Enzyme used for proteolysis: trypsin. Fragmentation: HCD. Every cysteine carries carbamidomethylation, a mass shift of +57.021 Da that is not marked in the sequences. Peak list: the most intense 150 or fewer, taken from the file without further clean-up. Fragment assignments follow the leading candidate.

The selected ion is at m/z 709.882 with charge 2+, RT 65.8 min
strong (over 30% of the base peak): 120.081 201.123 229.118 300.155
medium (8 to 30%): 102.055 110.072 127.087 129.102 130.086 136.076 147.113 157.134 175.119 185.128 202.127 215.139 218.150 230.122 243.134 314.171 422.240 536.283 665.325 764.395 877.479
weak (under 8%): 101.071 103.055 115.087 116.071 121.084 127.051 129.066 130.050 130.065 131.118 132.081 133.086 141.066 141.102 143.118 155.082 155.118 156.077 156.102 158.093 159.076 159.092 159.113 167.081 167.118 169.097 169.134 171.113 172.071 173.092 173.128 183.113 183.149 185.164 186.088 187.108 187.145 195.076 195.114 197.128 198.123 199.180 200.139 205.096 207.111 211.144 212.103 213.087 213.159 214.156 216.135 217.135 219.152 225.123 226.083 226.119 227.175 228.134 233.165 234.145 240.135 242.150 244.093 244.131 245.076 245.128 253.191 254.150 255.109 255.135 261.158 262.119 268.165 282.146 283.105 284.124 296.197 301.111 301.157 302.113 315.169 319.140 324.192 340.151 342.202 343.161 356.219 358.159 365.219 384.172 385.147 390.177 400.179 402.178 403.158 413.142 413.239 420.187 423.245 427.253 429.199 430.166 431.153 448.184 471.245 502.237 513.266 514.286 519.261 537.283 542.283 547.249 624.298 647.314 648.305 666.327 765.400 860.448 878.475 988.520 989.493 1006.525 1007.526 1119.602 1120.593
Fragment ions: imm(E) at 102.055; imm(F) at 120.081; imm(F) iso1 at 121.084; y1-H2O at 129.102; y1-NH3 at 130.086; y1 at 147.113; internal LA-CO at 157.134; internal NG at 172.071; internal LA at 185.128; internal LV-CO at 185.164; y2-H2O at 200.139; a2 at 201.123; a2 iso1 at 202.127; internal GF at 205.096; internal LV at 213.159; internal LE-CO at 215.139; y2 at 218.150; y2 iso1 at 219.152; internal LE-H2O at 225.123; internal EN-H2O at 226.083; b2 at 229.118; b2 iso1 at 230.122; internal LE at 243.134; internal EN at 244.093; b3-H2O at 282.146; b3 at 300.155; b3 iso1 at 301.157; internal ALE at 314.171; internal NGF at 319.140; internal ELV-H2O at 324.192; internal ELV at 342.202; internal VEN at 343.161; internal LEL at 356.219; y3 at 365.219; internal NGFA at 390.177; b4 at 413.239; y4 at 422.240; y4 iso1 at 423.245; internal LALE at 427.253; internal ENGF at 448.184; internal ELVE at 471.245; a5 at 514.286; y5-NH3 at 519.261; y5 at 536.283; y5 iso1 at 537.283; b5 at 542.283; y6-H2O at 647.314; y6-NH3 at 648.305; y6 at 665.325; y6 iso1 at 666.327; y7 at 764.395; y7 iso1 at 765.400; y8-NH3 at 860.448; y8 at 877.479; y8 iso1 at 878.475; y9-NH3 at 989.493; y9 at 1006.525; y9 iso1 at 1007.526; y10 at 1119.602
Best hit: DLALELVENGFAK
Confidence in the match: very high, 99%
Calculated monoisotopic mass: 1417.7453 Da | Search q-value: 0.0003 | Measured neutral mass: 1417.749 Da | Residues whose order the peaks leave open: D1-L2